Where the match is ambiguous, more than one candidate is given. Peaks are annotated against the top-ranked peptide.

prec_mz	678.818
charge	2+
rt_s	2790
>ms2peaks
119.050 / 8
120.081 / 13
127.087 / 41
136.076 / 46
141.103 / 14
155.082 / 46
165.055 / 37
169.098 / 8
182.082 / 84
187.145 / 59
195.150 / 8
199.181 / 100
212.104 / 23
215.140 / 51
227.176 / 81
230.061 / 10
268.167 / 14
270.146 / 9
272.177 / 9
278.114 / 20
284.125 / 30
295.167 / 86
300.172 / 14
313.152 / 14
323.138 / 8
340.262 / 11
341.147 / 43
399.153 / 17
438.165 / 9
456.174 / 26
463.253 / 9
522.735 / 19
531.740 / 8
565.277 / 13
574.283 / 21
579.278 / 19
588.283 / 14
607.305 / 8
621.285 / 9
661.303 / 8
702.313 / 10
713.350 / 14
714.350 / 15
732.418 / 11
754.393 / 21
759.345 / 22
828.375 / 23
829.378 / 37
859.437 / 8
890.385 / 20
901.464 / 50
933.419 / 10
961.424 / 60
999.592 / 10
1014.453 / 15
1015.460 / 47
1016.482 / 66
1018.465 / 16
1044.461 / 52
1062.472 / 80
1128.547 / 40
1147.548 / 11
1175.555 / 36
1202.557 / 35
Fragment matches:
* 120.081 = F immonium
* 127.087 = a2
* 136.076 = Y immonium
* 155.082 = b2
* 182.082 = y1
* 187.145 = internal TL-CO
* 212.104 = b3
* 215.140 = internal TL
* 284.125 = internal PGE
* 295.167 = y2
* 313.152 = a4
* 323.138 = b4-H2O
* 341.147 = b4
* 399.153 = internal PGED
* 438.165 = b5-H2O
* 456.174 = b5
* 522.735 = b10-H2O(2+)
* 531.740 = b10(2+)
* 579.278 = b11-H2O(2+)
* 588.283 = b11(2+)
* 754.393 = y6
* 759.345 = b7
* 890.385 = b8
* 901.464 = y7
* 961.424 = b9
* 1044.461 = b10-H2O
* 1062.472 = b10
* 1175.555 = b11
* 1202.557 = y10
Proposed peptide: GPGEDFRMATLY, confident
PTMs: none; Calculated mass: 1355.6180 Da; Protein match: Prostaglandin-H2 D-isomerase (PTGDS, P41222); Residues: 138-149; Order not shown by the fragments: G1-P2

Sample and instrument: The material is from Homo sapiens. The peptide ions were fragmented by HCD.